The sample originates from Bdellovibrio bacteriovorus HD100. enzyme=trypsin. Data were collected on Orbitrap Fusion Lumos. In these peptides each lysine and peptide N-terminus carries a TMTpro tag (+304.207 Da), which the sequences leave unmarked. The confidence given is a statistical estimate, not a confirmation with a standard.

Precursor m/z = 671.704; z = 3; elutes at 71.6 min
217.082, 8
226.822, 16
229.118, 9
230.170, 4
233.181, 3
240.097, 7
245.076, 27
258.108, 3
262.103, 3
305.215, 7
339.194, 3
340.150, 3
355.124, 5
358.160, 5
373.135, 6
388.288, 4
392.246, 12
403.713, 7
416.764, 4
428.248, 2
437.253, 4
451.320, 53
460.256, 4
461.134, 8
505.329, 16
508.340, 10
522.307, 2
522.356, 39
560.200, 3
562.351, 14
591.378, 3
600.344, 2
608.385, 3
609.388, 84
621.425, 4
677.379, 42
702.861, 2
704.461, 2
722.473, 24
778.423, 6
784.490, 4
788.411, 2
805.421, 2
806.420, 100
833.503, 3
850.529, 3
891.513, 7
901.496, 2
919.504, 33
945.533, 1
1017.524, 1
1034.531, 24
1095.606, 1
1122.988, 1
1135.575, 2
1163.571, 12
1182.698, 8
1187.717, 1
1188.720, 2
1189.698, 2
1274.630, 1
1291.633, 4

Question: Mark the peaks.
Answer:
217.082,internal DE-CO
229.118,internal ID
240.097,internal EQ-H2O
245.076,internal DE
258.108,internal EQ
305.215,intact tag
340.150,internal DEI-H2O
355.124,internal DEQ-H2O
358.160,internal DEI
373.135,internal DEQ
392.246,b1
416.764,y5-H2O^2+
451.320,y1
505.329,b2
522.356,y2
562.351,b3
591.378,y3-H2O
609.388,y3
677.379,b4
704.461,y4-H2O
722.473,y4
778.423,a5
788.411,b5-H2O
806.420,b5
833.503,y5-NH3
850.529,y5
891.513,a6
901.496,b6-H2O
919.504,b6
1034.531,b7
1135.575,a8
1163.571,b8
1291.633,b9

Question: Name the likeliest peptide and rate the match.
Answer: SLGDEIDEQLSAK
Probability: 0.99

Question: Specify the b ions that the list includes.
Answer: b1, b2, b3, b4, b5, b6, b7, b8 and b9.

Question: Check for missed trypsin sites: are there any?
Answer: None.

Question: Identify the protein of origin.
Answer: Peptidase C1A papain C-terminal domain-containing protein (Bd3247, Q6MIB8), residues 326 to 338.

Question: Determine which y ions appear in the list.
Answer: y1, y2, y3, y4 and y5.